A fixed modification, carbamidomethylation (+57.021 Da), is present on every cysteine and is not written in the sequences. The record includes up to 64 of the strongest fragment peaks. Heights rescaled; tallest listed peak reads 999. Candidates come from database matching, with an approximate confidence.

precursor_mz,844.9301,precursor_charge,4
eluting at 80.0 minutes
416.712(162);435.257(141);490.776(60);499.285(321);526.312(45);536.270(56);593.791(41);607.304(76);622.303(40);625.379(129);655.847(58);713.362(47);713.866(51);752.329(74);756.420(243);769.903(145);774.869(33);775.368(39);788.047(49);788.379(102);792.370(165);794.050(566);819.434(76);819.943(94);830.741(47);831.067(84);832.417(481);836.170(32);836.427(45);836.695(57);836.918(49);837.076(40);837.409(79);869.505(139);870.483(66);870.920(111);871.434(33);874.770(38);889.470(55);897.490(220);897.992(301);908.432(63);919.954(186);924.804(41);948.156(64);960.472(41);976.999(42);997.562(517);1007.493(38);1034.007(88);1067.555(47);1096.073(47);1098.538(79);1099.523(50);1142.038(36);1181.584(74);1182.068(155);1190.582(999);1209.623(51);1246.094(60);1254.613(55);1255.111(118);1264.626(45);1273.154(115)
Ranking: {"QRLQVMIQPSEDIVRPENGPEQPQAGSSASK": 0.99}
Elemental formula: C141H234N44O50S; Monoisotopic mass: 3375.6841 Da; Precursor mass error: +2.1 ppm; Matched intensity: 82%; Bond coverage: 18 of 30; Protein's organism: Mus musculus; Measured neutral mass: 3375.691 Da; Order not fixed by the main ion series: Q1-Q4, P16-N18, P20-E21, P23-Q24, G26-K31
Peak assignments: 1190.582 -> y23(2+); 794.050 -> y23(3+); 997.562 -> b8; 832.417 -> y9; 499.285 -> b8(2+); 897.992 -> b15(2+) iso1; 756.420 -> b6; 897.490 -> b15(2+); 919.954 -> y18(2+); 792.370 -> y16(2+); 416.712 -> y9(2+); 1182.068 -> y23-17(2+); 769.903 -> b13(2+); 435.257 -> b7(2+); 869.505 -> b7; 625.379 -> b5; 1255.111 -> y24(2+) iso1; 1273.154 -> b22(2+); 819.943 -> b14(2+) iso1; 1034.007 -> y20(2+); 1098.538 -> y21(2+); 819.434 -> b14(2+); 607.304 -> y7; 1181.584 -> y23-18(2+); 490.776 -> b8-17(2+); 1246.094 -> y24-17(2+); 655.847 -> b11(2+); 536.270 -> y6; 1254.613 -> y24(2+); 713.866 -> b12(2+) iso1; 1067.555 -> b18(2+); 713.362 -> b12(2+); 1096.073 -> b19(2+); 526.312 -> b4; 1264.626 -> b22-17(2+); 960.472 -> y10; 593.791 -> y12(2+); 622.303 -> y13(2+); 1142.038 -> y22(2+)

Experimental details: Source species: Mus musculus. Conditions of this sample: run type: fraction series; strain: C57BL/6; material: cerebellum; extract: synaptosome fraction; treatment: DSSO cross-linking; fraction: SCX fraction 17. Proteins were proteolysed with trypsin. The instrument was LTQ Orbitrap Elite, and the fragmentation method was CID.